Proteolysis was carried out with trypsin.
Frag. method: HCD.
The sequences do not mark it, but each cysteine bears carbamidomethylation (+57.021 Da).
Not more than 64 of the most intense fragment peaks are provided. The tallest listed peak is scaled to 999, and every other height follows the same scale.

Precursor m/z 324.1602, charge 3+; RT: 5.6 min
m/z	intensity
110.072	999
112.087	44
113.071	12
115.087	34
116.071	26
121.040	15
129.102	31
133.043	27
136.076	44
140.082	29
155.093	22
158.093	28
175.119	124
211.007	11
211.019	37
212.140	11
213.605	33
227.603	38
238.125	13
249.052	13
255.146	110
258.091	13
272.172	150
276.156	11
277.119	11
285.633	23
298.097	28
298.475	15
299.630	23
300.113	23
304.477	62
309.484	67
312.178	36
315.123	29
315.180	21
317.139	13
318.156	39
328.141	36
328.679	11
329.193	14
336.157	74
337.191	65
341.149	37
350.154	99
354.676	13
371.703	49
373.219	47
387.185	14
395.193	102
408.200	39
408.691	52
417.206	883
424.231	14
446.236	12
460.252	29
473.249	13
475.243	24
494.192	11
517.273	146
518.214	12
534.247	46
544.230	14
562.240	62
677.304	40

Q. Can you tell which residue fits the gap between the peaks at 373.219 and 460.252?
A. Observed difference: 87.033. Matching residue: serine (S). Residue mass: 87.032.

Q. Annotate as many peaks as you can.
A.
  110.072 imm(H)
  112.087 imm(R-NH3)
  133.043 imm(C(cam))
  158.093 y1-NH3
  175.119 y1
  227.603 b3++
  255.146 y2-NH3
  272.172 y2
  298.097 b2
  299.630 b5++
  317.139 int CR
  318.156 parent-H2O+++
  328.679 y6-NH3++
  337.191 y6++
  341.149 b6-H2O++
  350.154 b6++
  373.219 y3
  408.200 y7-H2O++
  408.691 y7-NH3++
  417.206 y7++
  460.252 y4
  494.192 b4-NH3
  517.273 y5

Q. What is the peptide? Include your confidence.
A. HCRGSTPR 99%

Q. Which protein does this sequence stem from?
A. Phospholipase A2, membrane associated (PLA2G2A, P14555), residues 136 to 143.

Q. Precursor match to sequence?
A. From the calculated m/z, 324.1594, an error of +2.6 ppm follows.